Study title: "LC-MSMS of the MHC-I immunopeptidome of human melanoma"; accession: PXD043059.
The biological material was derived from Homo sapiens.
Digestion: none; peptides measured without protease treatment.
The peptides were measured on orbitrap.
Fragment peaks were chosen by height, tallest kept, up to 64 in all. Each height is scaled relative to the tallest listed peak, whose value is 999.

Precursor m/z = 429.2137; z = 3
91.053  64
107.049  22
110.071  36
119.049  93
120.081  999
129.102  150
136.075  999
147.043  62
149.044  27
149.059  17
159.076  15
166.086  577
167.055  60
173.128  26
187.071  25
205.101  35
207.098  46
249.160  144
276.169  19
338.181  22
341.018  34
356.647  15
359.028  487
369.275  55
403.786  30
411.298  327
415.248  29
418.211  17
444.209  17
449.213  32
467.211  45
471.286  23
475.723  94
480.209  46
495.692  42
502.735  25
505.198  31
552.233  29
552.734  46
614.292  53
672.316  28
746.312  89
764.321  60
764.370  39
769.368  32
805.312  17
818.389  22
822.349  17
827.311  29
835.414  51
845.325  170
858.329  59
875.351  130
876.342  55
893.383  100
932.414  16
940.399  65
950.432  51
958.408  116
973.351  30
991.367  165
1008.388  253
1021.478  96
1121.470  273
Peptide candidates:
1. KFKDMNADAVF (very strong)
PTMs: none
Theoretical neutral mass: 1284.6173 Da
Error: +1.6 ppm
Protein match: Bifunctional 3'-phosphoadenosine 5'-phosphosulfate synthase 1 (PAPSS1, O43252)
Species: Homo sapiens
Measured neutral mass: 1284.619 Da
Interpreted peaks: 120.081 (immonium F) | 166.086 (y1) | 1021.478 (b9) | 475.723 (b8++) | 835.414 (b7) | 950.432 (b8) | 467.211 (b8-NH3++) | 764.370 (b6) | 502.735 (b9-NH3++) | 818.389 (b7-NH3) | 276.169 (b2) | 418.211 (b7++) | 932.414 (b8-H2O)